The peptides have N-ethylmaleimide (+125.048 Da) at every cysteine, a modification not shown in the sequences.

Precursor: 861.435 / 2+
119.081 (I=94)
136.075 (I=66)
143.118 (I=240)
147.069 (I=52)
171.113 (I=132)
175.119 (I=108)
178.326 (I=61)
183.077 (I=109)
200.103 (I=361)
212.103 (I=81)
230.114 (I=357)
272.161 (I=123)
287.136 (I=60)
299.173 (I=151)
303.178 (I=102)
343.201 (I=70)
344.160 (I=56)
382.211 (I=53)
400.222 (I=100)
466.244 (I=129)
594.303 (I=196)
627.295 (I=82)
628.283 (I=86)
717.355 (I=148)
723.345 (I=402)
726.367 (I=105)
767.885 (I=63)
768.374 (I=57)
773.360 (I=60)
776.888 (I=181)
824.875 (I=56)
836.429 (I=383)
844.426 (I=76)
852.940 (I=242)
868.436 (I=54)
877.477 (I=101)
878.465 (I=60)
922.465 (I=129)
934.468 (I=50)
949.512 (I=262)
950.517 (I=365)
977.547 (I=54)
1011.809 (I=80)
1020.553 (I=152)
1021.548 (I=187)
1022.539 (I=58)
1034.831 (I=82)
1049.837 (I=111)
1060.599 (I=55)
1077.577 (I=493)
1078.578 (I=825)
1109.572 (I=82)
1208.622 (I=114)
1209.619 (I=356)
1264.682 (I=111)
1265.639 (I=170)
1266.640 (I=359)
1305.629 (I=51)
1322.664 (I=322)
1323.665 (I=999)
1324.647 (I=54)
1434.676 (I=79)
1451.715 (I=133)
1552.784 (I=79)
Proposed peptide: GITQGGMGALIEQYQR (confidence 65%); alternatively GLTQGGMGALIEQYQR (confidence 35%)
I/L variants: identical fragment masses.
Observed mass: 1720.855 Da
Fragment assignments for the leading candidate:
  1077.577 y9
  723.345 y5
  836.429 y6
  1322.664 y12
  949.512 y7
  852.940 parent-NH3++
  143.118 a2
  594.303 y4
  1021.548 y8 13C
  1265.639 y11
  1020.553 y8
  717.355 y13-NH3++
  171.113 b2
  466.244 y3
  272.161 b3
  1208.622 y10
  175.119 y1
  303.178 y2
  400.222 b4
  628.283 b7-NH3
  627.295 b7-H2O
  343.201 int ITQ
  136.075 Imm-Y
  767.885 y14-NH3++
  287.136 int TQG
  773.360 b9
  344.160 int TQGG
  868.436 b10-H2O
  382.211 b4-H2O
  1305.629 y12-NH3

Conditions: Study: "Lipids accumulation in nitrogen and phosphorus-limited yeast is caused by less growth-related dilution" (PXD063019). Species in the dataset: Yarrowia lipolytica and Rhodotorula toruloides. Conditions of this sample: strain: IFO0880; material: cells; method: label-free data-dependent acquisition, Orbitrap Fusion Lumos. Digested with trypsin. Fragmentation was done with HCD.